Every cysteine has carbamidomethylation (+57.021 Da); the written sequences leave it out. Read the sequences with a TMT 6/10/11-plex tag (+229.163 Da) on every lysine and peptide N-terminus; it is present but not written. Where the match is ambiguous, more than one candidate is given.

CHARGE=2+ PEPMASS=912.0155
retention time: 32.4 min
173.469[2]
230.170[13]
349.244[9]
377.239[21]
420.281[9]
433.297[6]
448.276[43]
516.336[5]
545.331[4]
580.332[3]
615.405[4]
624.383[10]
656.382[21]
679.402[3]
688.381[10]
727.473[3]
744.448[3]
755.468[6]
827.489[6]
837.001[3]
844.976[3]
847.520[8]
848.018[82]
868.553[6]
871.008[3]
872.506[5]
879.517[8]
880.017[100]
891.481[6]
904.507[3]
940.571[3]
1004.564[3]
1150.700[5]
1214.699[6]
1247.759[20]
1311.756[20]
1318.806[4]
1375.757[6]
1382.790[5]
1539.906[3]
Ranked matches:
1) FAPPLLM[Oxidation]EVM[Oxidation]GK (prob. 99%)
PTMs: oxidation on M7 and oxidation on M10; Precursor error: +1.4 ppm; Intensity explained: 65%; Bond coverage: 8 of 11; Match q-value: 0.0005; Protein: Choline transporter-like protein (CHLRE_01g021500v5, A0A2K3E635); Protein's organism: Chlamydomonas reinhardtii; Measured neutral mass: 1822.016 Da; Residues whose order the peaks leave open: P4-L5, M7-E8, G11-K12
Labelled peaks: {"precursor-CH4SO 2+": 880.02, "b2": 448.28, "b1": 377.24, "y10-CH4SO 2+": 656.38, "y10-CH4SO": 1311.76, "tag ion": 230.17, "y10 2+": 688.38, "a2": 420.28, "a1": 349.24, "y10": 1375.76, "y2": 433.30, "y9-CH4SO": 1214.70, "b6": 868.55, "b5": 755.47, "y6-CH4SO": 891.48, "y3-CH4SO": 516.34, "y11-CH4SO": 1382.79, "y4-CH4SO": 615.41, "b3": 545.33, "y5-CH4SO": 744.45, "y7-CH4SO": 1004.56, "y4": 679.40, "y3": 580.33, "a5": 727.47}

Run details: Species sampled: Chlamydomonas reinhardtii. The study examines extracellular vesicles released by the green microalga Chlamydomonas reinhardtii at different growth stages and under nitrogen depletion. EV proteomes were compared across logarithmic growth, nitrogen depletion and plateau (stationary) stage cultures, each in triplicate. Sample details: material: extracellular vesicles from culture medium. Proteins were proteolysed with trypsin. Spectra were recorded on Orbitrap Fusion using HCD fragmentation.